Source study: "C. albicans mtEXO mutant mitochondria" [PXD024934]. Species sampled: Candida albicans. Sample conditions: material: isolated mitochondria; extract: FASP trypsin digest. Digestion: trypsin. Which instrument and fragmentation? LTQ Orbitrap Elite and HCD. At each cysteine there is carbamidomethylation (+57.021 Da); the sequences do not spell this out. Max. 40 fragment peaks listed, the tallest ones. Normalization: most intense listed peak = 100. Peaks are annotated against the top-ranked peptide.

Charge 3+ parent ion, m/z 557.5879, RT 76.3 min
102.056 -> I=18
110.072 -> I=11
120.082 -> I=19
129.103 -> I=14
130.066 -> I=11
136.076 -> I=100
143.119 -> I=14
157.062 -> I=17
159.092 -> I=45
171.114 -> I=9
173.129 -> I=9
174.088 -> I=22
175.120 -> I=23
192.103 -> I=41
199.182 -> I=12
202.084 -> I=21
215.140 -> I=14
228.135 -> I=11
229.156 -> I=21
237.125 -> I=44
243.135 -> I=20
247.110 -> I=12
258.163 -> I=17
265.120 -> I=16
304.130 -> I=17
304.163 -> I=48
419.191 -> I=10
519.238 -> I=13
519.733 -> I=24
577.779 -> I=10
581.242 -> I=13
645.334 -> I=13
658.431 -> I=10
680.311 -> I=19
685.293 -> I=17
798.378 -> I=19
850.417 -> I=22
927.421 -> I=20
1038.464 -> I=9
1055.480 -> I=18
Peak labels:
mz,ion
102.056,imm(E)
110.072,imm(H)
159.092,imm(W)
174.088,a2
175.120,y1
202.084,b2
304.163,y2
419.191,y3
519.238,y8-H2O++
519.733,y8-NH3++
577.779,y9++
685.293,y5
798.378,y6
927.421,y7
1055.480,y8
Rank 1: NSEWVQELEHDER
Match confidence: 0.99
Not ruled out: none
Formula: C70H103N21O27; Precursor error: +5.2 ppm; Intensity explained: 39%; Backbone bonds with an ion: 9 of 12; Source protein: Mitochondrial import inner membrane translocase subunit TIM54 (TIM54, P48990); Location: 379-391; Neutral mass: 1669.742 Da